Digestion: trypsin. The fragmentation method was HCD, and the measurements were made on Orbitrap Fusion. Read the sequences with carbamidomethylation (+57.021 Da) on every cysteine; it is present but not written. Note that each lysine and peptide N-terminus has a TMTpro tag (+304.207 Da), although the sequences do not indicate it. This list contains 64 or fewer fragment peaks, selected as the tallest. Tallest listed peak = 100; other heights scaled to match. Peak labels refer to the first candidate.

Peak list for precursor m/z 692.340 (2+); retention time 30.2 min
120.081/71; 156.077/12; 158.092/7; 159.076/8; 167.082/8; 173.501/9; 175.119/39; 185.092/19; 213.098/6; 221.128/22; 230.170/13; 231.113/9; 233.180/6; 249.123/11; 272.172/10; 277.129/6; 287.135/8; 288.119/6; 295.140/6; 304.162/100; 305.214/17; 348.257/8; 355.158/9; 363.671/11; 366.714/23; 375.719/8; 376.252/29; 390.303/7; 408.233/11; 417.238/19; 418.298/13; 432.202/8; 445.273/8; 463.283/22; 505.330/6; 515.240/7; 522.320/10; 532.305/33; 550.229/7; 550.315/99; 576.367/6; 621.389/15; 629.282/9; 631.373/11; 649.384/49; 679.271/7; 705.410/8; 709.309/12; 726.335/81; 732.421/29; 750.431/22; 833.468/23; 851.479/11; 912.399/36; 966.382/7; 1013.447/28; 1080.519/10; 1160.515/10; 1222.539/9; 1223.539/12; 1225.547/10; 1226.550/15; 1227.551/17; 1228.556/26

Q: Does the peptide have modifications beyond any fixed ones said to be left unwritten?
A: No modifications to list.

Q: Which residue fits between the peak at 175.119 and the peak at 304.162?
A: A difference of 129.043 is observed; it matches glutamate (E), residue mass 129.043.

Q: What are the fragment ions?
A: 304.162 y2, 175.119 y1, 305.214 tag ion, 418.298 b1, 1080.519 b7, 705.410 b4, 287.135 y2-NH3, 679.271 y5, 550.229 y4, 158.092 y1-NH3, 390.303 a1, 966.382 y8, 505.330 b2, 576.367 b3

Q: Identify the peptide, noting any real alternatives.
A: LSAEEMDER (secure, 99%)